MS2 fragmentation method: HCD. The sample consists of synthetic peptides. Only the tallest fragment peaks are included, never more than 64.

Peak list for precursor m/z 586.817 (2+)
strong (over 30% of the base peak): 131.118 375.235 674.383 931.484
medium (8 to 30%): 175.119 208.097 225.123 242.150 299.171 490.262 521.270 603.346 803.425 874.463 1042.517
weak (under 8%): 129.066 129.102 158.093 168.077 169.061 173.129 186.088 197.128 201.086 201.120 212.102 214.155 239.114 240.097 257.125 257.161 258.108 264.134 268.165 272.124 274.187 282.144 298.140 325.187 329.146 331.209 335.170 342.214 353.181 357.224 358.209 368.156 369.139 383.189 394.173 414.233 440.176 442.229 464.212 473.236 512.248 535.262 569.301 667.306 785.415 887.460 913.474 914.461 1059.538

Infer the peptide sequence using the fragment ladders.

Given a precursor m/z of 586.817 and a charge of 2+, the neutral mass equals 1171.619 Da.

y series, C-terminal end first, starting from the mass of water plus a proton (19.018):
y1 175.119: +156.101 = R
y2 274.187: +99.068 = V
y3 375.235: +101.048 = T
y4 490.262: +115.027 = D
y5 603.346: +113.084 = L/I
y6 674.383: +71.037 = A
y7 803.425: +129.042 = E
y8 874.463: +71.038 = A
y9 931.484: +57.021 = G
y10 1059.538: +128.054 = Q
Mass difference, last y ion to MH+: 113.09 = L/I

b fragments, read from the N-terminus, starting with one proton (1.007):
b2 242.150: +241.143 = tentatively L/I + Q, order unknown
b3 299.171: +57.021 = G

The peptide comes out as LQGAEALDTVR, calculated mass 1171.620 Da. The masses do not tell L from I, so that choice is not read from the ladders.

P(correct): 0.99
Fragment assignments: y1 (175.119), y2 (274.187), y3 (375.235), y4 (490.262), y5 (603.346), y6 (674.383), y7 (803.425), y8 (874.463), y9 (931.484), y10 (1059.538), b2 (242.150), b3 (299.171), y1-NH3 (158.093), y2-NH3 (257.161), y3-H2O (357.224), y3-NH3 (358.209), y4-NH3 (473.236), y7-H2O (785.415), y9-H2O (913.474), y9-NH3 (914.461), y10-NH3 (1042.517), y10-H2O++ (521.270), b2-NH3 (225.123), b3-NH3 (282.144), b4-NH3 (353.181), a2 (214.155), internal-GA (129.066), internal-QG (186.088), internal-AE (201.086), internal-GAE-H2O (240.097), internal-QGA (257.125), internal-GAE (258.108), internal-AEA (272.124), internal-GAEA (329.146)